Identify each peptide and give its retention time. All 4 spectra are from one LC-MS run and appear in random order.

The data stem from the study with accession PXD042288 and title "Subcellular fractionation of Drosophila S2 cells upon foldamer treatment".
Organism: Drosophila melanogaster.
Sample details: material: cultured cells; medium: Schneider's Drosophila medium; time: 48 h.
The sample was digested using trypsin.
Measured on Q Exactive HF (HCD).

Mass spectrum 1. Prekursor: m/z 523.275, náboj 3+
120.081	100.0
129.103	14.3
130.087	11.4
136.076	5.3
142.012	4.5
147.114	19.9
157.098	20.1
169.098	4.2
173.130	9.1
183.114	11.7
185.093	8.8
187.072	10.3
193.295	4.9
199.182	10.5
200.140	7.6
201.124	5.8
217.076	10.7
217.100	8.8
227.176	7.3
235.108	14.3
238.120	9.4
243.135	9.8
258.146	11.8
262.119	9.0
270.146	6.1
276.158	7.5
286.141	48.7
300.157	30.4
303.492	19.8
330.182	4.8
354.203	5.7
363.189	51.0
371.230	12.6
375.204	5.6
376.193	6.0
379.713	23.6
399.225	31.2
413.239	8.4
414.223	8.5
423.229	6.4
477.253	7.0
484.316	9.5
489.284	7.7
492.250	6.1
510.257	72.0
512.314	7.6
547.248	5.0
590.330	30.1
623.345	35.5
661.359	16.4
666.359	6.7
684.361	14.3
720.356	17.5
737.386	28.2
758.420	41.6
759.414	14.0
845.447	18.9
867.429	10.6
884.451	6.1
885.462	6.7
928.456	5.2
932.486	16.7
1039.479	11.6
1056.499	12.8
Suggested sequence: VGELLGDFNLFSEK [probable]
Fragment ions: 120.081 (Imm-F); 129.103 (a_2); 130.087 (y_1-NH3); 147.114 (y_1); 157.098 (b_2); 187.072 (internal GE); 199.182 (internal LL-CO); 217.100 (internal FS-H2O); 227.176 (internal LL); 235.108 (internal FS); 243.135 (internal EL); 258.146 (a_3); 262.119 (internal FN); 276.158 (y_2); 286.141 (b_3); 300.157 (internal GEL); 363.189 (y_3); 371.230 (a_4); 375.204 (internal FNL); 399.225 (b_4); 413.239 (internal GELL); 484.316 (a_5); 492.250 (y_4-H2O); 510.257 (y_4); 512.314 (b_5); 623.345 (y_5); 684.361 (b_7); 720.356 (y_6-NH3); 737.386 (y_6); 867.429 (y_7-NH3); 884.451 (y_7); 885.462 (y_7 isotope); 928.456 (b_9-NH3); 1039.479 (y_9-NH3); 1056.499 (y_9)
Apparently also in the isolation window: LSSPATLNSR/2 at m/z 523.29, with 201.124 (b_2); 376.193 (y_3); 489.284 (y_4); 590.330 (y_5); 758.420 (y_7); 845.447 (y_8); 932.486 (y_9)
RT (min): 63.0

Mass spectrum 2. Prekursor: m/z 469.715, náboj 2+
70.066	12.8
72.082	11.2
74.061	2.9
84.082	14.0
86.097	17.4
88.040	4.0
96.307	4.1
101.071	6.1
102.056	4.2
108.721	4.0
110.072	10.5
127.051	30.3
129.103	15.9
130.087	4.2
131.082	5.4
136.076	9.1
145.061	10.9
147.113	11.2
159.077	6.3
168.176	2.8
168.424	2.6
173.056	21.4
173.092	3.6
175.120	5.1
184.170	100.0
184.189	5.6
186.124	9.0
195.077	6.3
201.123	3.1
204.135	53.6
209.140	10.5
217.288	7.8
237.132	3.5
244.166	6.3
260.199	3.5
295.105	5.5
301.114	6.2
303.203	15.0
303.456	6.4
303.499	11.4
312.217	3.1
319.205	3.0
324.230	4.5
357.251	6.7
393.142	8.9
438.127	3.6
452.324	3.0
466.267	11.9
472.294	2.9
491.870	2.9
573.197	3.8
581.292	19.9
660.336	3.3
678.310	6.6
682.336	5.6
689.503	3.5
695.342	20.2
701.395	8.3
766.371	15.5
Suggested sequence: GDANDYVGK [secure]
Fragment ions: 72.082 (Imm-V); 84.082 (Imm-K-NH3); 88.040 (Imm-D); 129.103 (y_1-H2O); 130.087 (y_1-NH3); 136.076 (Imm-Y); 145.061 (a_2); 147.113 (y_1); 173.056 (b_2); 186.124 (y_2-H2O); 204.135 (y_2); 301.114 (internal DAN); 303.203 (y_3); 393.142 (internal NDY); 466.267 (y_4); 581.292 (y_5); 678.310 (y_6-NH3); 695.342 (y_6); 766.371 (y_7)
RT (min): 24.7

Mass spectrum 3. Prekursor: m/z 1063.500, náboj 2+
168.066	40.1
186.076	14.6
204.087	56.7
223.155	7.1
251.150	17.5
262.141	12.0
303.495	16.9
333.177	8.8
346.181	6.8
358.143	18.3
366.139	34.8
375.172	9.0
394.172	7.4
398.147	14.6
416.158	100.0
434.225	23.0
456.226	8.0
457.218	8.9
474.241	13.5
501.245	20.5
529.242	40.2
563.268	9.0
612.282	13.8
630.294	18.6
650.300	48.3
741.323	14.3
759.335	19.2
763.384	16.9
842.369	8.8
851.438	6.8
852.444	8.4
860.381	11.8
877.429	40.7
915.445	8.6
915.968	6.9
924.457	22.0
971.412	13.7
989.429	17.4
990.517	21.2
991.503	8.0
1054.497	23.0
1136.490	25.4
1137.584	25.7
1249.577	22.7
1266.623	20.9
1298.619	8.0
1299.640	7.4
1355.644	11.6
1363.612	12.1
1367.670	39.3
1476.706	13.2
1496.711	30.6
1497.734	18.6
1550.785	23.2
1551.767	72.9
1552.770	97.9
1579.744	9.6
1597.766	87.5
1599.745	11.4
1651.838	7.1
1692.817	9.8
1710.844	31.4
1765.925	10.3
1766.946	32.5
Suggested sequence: YDHLTETEFINISETADK [secure]
Fragment ions: 223.155 (internal HL-CO); 251.150 (internal HL); 262.141 (y_2); 333.177 (y_3); 398.147 (b_3-H2O); 416.158 (b_3); 434.225 (y_4); 501.245 (a_4); 529.242 (b_4); 563.268 (y_5); 612.282 (b_5-H2O); 630.294 (b_5); 650.300 (y_6); 741.323 (b_6-H2O); 759.335 (b_6); 763.384 (y_7); 842.369 (b_7-H2O); 860.381 (b_7); 877.429 (y_8); 915.445 (y_16-H2O^2); 924.457 (y_16^2); 971.412 (b_8-H2O); 989.429 (b_8); 990.517 (y_9); 1054.497 (prec-H2O^2); 1136.490 (b_9); 1137.584 (y_10); 1249.577 (b_10); 1266.623 (y_11); 1363.612 (b_11); 1367.670 (y_12); 1476.706 (b_12); 1496.711 (y_13); 1579.744 (y_14-H2O); 1597.766 (y_14); 1692.817 (y_15-H2O); 1710.844 (y_15)
RT (min): 50.7

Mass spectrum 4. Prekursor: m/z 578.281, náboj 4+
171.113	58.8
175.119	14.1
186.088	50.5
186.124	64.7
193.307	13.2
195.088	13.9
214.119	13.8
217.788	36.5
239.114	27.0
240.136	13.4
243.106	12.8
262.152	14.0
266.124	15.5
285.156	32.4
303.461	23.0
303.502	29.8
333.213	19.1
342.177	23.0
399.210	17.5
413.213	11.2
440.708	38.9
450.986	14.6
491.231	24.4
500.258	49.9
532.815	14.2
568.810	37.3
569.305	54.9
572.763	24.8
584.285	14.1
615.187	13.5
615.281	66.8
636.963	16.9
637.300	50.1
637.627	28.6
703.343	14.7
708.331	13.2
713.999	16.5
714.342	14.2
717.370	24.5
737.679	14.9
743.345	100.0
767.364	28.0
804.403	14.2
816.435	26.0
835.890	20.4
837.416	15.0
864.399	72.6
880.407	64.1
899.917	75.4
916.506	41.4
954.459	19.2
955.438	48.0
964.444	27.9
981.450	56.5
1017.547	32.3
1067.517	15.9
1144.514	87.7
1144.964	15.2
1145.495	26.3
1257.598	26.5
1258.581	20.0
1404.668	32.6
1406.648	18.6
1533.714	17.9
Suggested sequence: VANVQAGHEFIYTHQDTHSR [secure]
Fragment ions: 171.113 (b_2); 175.119 (y_1); 186.088 (internal AN); 186.124 (internal NV-CO); 195.088 (internal GH); 214.119 (internal NV); 239.114 (internal TH); 262.152 (y_2); 266.124 (internal HQ); 285.156 (b_3); 342.177 (internal NVQ); 399.210 (y_3); 413.213 (internal ANVQ); 440.708 (y_7^2); 491.231 (y_8^2); 500.258 (y_4); 572.763 (y_9^2); 615.281 (y_5); 713.999 (y_18^3); 737.679 (y_19^3); 743.345 (y_6); 767.364 (y_12^2); 835.890 (y_13^2); 864.399 (y_14^2); 880.407 (y_7); 899.917 (y_15^2); 955.438 (y_16-NH3^2); 981.450 (y_8); 1144.514 (y_9); 1257.598 (y_10); 1404.668 (y_11); 1533.714 (y_12)
RT (min): 31.4